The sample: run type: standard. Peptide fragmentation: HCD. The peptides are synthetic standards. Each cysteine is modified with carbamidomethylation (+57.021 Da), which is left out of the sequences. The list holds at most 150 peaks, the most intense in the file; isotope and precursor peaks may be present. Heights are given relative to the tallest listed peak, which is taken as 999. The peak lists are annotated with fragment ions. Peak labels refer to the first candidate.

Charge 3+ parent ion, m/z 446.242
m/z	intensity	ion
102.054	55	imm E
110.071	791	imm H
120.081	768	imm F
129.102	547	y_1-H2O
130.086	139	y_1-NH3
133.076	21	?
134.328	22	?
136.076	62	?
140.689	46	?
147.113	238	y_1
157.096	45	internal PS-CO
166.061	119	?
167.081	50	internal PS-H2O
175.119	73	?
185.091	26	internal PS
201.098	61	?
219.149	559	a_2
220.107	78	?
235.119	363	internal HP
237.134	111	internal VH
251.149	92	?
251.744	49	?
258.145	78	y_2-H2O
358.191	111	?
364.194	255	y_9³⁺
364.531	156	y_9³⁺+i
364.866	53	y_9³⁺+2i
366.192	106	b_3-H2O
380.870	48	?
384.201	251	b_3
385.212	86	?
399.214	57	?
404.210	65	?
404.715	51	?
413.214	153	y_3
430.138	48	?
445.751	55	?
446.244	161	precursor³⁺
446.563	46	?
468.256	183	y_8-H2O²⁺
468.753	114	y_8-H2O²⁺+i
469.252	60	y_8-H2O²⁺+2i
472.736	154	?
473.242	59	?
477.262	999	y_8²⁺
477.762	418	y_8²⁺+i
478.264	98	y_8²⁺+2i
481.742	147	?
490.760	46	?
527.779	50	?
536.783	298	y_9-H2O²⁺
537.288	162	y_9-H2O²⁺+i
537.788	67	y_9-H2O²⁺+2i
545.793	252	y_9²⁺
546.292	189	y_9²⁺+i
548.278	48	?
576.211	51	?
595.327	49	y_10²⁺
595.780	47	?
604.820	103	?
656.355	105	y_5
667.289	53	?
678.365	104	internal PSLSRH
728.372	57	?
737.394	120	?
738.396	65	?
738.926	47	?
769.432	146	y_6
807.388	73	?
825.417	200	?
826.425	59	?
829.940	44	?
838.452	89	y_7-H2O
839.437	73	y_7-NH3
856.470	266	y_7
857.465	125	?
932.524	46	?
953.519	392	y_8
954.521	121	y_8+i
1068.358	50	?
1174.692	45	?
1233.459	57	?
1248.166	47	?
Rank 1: FVHPSLSRHEK
Reliability: high, 99%
Modified residues: none
Theoretical neutral mass: 1335.7048 Da
Bonds covered: 8 of 10
Order not shown by the fragments: S7-R8, H9-E10